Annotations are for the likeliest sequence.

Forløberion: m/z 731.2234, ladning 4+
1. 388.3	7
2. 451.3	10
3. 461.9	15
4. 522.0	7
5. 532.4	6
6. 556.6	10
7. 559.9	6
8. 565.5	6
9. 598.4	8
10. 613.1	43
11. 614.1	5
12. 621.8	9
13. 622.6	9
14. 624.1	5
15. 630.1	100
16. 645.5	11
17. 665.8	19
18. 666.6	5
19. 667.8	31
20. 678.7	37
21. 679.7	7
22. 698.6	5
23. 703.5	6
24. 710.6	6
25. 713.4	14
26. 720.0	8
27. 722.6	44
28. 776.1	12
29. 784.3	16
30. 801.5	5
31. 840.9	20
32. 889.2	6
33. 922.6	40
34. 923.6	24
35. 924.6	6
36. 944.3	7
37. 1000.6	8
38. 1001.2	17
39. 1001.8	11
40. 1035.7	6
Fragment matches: 613.1: b11-H2O++; 922.6: y5; 678.7: b12++; 923.6: y5 isotope; 840.9: y9++; 784.3: y8++; 461.9: y5++; 645.5: b4; 556.6: b10-H2O++; 451.3: y1; 1000.6: b15++; 598.4: y2; 944.3: b14++; 532.4: b3; 565.5: b10++; 1035.7: y6
Peptide candidates:
* (+304.21)-GLGLGIVAGSLLVK(+304.21)LPQVFK(+304.21), 90%
Mods: a TMTpro tag on the N-terminus, a TMTpro tag on K14 and a TMTpro tag on K20 | Cleavages seen: 9 of 19 | Organism: Homo sapiens | Neutral mass: 2920.864 Da | Order taken from the database: G1-G3, G5-S10, V13-K14, P16-V18

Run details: In terms of species, the sample is from Homo sapiens. The sample: strain: HEK293T; material: cultured cells; extract: AHA-labelled newly synthesized proteins, streptavidin enrichment. Digested with trypsin. The fragmentation method was CID, and the measurements were made on Orbitrap Fusion Lumos. MS2 resolution: low (0.5 m/z tolerance).